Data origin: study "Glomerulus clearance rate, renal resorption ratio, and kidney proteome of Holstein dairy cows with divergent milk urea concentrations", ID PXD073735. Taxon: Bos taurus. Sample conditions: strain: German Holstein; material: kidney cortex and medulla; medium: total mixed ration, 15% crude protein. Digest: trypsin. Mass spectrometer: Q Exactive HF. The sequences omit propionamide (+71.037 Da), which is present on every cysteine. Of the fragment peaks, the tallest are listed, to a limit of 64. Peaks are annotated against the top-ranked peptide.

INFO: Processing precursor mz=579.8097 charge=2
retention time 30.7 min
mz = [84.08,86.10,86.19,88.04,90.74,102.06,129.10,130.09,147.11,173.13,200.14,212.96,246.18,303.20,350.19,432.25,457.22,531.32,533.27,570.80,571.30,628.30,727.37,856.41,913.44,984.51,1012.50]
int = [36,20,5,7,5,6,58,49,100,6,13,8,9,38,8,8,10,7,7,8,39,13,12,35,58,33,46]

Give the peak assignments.
147.11 -> y1, 913.44 -> b8, 129.10 -> y1-H2O, 130.09 -> y1-NH3, 1012.50 -> b9, 571.30 -> prec-NH3 2+, 303.20 -> y3, 84.08 -> Imm-K-NH3, 856.41 -> b7, 984.51 -> a9, 86.10 -> Imm-L/I, 200.14 -> a2, 628.30 -> b5, 727.37 -> b6, 457.22 -> b8 2+, 246.18 -> y2, 570.80 -> prec-H2O 2+, 432.25 -> y4, 531.32 -> y5, 88.04 -> Imm-D, 102.06 -> Imm-E

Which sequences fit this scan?
NLRDEVEGVK - 0.99

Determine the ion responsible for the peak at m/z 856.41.
The peak at m/z 856.41 belongs to b7, i.e. the first 7 residues (NLRDEVE), charge 1+.

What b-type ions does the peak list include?
b5, b6, b7, b8 and b9.

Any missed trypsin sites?
1 missed, following R3.

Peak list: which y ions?
y1, y2, y3, y4 and y5.